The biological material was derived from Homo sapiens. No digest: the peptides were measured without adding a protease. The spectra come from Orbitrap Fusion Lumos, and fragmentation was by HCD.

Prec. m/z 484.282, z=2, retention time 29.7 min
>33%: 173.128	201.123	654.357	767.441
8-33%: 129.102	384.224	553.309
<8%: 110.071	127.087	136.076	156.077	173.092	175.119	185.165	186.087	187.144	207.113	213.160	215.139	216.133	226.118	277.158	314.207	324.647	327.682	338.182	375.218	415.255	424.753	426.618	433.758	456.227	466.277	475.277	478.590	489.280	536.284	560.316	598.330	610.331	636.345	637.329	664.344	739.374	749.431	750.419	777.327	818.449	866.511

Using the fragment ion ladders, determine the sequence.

Neutral mass 966.549 Da (precursor m/z 484.282, 2+).

y series, reading in from the C-terminus, initial value water plus a proton (19.018):
y1 175.119: +156.101 = R
y2 338.182: +163.063 = Y
y3 466.277: +128.095 = K
y4 553.309: +87.032 = S
y5 654.357: +101.048 = T
y6 767.441: +113.084 = L/I
y7 866.511: +99.070 = V
Gap between the last y ion and the whole peptide (MH+): 101.05 = T

b series read N-terminus first; origin at a proton (1.007):
b2 201.123: +200.116 = a gap that could be L/I + S, or T + V
b3 314.207: +113.084 = L/I
b4 415.255: +101.048 = T

Peptide matched to the spectrum: TVLTSKYR, computed mass 966.550 Da. The mass differences alone cannot distinguish L from I.

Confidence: 0.99
Annotation:
imm Y: 136.076
a2: 173.128
y1: 175.119
internal-VL-CO: 185.165
internal-LT-CO: 187.144
b2: 201.123
internal-VL: 213.160
internal-LT: 215.139
internal-SK: 216.133
y4^2: 277.158
b3: 314.207
y5^2: 327.682
y2: 338.182
y6-H2O^2: 375.218
y6^2: 384.224
b4: 415.255
y7-H2O^2: 424.753
y7^2: 433.758
y3: 466.277
precursor-H2O^2: 475.277
y4-NH3: 536.284
y4: 553.309
y5-H2O: 636.345
y5-NH3: 637.329
y5: 654.357
y6-H2O: 749.431
y6-NH3: 750.419
y6: 767.441
y7: 866.511